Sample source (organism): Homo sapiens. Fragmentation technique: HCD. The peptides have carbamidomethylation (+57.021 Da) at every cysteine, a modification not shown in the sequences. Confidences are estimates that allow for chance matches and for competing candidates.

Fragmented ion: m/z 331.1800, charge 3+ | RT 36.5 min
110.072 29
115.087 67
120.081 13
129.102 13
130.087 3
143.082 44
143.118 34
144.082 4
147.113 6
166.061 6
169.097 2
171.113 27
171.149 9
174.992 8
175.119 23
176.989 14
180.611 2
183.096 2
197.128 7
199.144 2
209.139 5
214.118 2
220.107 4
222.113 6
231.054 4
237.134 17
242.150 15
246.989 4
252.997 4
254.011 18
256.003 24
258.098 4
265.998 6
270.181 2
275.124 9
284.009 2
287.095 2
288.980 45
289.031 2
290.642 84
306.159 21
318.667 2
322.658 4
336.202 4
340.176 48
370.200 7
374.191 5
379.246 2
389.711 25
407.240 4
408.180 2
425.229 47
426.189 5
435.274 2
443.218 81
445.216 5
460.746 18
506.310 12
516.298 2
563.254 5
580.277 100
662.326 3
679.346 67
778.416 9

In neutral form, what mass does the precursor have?
990.518 Da, calculated as (m/z − 1.00728) × 3.

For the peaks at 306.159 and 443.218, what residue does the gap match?
The separation is 137.059, consistent with histidine (H) at residue mass 137.059.

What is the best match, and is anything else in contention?
AAAVVHHMR
P(correct): 99%
Competing matches: none

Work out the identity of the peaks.
110.072: imm(H); 115.087: a2; 143.082: b2; 143.118: internal AV-CO; 171.113: internal AV; 171.149: internal VV-CO; 175.119: y1; 199.144: internal VV; 209.139: internal VH-CO; 214.118: b3; 222.113: y3^2+; 237.134: internal VH; 242.150: internal AAV; 270.181: internal AVV; 275.124: internal HH; 290.642: y4^2+; 306.159: y2; 336.202: internal VVH; 340.176: y5^2+; 374.191: internal VHH; 389.711: y6^2+; 407.240: internal AVVH; 425.229: y7^2+; 426.189: y3-NH3; 443.218: y3; 460.746: y8^2+; 563.254: y4-NH3; 580.277: y4; 662.326: y5-NH3; 679.346: y5; 778.416: y6

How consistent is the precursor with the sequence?
The calculated m/z comes out at 331.1800, for an error of 0.0 ppm.

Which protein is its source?
Calcium/calmodulin-dependent protein kinase type 1G (CAMK1G, Q96NX5), residues 310 to 318.